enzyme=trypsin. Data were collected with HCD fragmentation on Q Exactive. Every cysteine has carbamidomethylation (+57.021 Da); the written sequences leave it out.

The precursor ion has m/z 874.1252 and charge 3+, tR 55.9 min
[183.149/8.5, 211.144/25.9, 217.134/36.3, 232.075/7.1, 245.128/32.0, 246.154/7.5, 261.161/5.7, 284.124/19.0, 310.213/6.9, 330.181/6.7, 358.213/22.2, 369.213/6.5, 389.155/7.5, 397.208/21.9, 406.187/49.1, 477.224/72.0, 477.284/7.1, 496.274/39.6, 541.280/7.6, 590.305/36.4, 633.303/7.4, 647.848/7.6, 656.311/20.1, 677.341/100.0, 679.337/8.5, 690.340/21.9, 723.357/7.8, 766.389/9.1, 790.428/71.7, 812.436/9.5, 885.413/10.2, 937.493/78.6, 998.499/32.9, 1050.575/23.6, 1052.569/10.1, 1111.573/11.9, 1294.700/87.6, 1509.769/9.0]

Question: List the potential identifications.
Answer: ADPLVCATGLLGSAPFLFLSLACAR - 0.99

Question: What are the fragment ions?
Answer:
m/z 246.15: y2
m/z 406.19: y3
m/z 477.22: y4
m/z 590.31: y5
m/z 677.34: y6
m/z 790.43: y7
m/z 937.49: y8
m/z 1050.58: y9
m/z 1294.70: y11
m/z 647.85: y11++
m/z 1509.77: y14
m/z 284.12: b3
m/z 397.21: b4
m/z 496.27: b5
m/z 656.31: b6
m/z 885.41: b9
m/z 998.50: b10
m/z 1111.57: b11
m/z 389.16: y3-NH3
m/z 369.21: a4
m/z 183.15: int. PL-CO
m/z 211.14: int. PL
m/z 217.13: int. PF-CO
m/z 232.08: int. CA
m/z 245.13: int. PF
m/z 261.16: int. FL
m/z 310.21: int. PLV
m/z 358.21: int. PFL
m/z 541.28: int. PLVCA

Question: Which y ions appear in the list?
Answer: y2, y3, y4, y5, y6, y7, y8, y9, y11 and y14.